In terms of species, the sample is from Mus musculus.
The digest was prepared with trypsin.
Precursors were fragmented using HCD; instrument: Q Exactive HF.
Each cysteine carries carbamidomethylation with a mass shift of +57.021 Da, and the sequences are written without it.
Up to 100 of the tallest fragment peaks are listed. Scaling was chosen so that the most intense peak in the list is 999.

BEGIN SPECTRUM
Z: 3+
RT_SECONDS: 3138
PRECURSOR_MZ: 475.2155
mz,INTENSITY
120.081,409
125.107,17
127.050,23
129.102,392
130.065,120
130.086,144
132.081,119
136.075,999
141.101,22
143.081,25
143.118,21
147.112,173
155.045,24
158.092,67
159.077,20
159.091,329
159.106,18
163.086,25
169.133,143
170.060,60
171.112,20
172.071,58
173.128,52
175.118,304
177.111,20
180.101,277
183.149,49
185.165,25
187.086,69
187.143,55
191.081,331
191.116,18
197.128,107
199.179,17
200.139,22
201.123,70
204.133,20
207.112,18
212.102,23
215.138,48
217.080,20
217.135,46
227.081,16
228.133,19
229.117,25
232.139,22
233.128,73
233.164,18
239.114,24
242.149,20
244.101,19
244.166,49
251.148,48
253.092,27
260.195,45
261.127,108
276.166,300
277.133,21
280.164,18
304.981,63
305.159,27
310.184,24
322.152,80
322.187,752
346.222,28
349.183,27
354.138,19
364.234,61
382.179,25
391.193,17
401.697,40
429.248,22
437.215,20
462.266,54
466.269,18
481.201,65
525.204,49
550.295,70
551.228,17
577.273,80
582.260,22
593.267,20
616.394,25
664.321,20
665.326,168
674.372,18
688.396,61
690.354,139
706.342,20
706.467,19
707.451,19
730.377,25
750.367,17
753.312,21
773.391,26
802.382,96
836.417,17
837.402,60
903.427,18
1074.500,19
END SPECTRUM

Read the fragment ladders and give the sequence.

For the precursor at m/z 475.2155 in charge state 3+, the neutral mass is 1422.625 Da.

Beginning at water plus a proton (19.018), read the y ions from the C-terminus:
y1 175.118: +156.100 = R
y2 322.187: +147.069 = F
y3 437.215: +115.028 = D
y4 550.295: +113.080 = L/I
y5 665.326: +115.031 = D
y6 802.382: +137.056 = H
y7 903.427: +101.045 = T
y9 1074.500: +171.073 = a mass that would fit G + N
Last y ion to MH+: 349.13 = a mass that would fit W + Y

Result: [349.13 Da][171.073 Da]THDLDFR, incomplete where a mass is shown. Read L as L or I.

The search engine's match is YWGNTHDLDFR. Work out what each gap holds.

- YW: calculated 349.143, observed 349.13
- GN: calculated 171.064, observed 171.073
The peptide's calculated mass is 1422.632 Da.

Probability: 98%
Identified fragments:
- Imm-F, 120.081
- Imm-Y, 136.075
- y1-NH3, 158.092
- Imm-W, 159.091
- internal-GN, 172.071
- y1, 175.118
- internal-DL-CO, 201.123
- internal-DL, 229.117
- internal-TH, 239.114
- internal-HD, 253.092
- y2-NH3, 305.159
- a2, 322.152
- y2, 322.187
- internal-THD, 354.138
- y6^2, 401.697
- y3, 437.215
- internal-HDLD, 481.201
- y4, 550.295
- y5, 665.326
- y6, 802.382
- y7, 903.427
- y9, 1074.500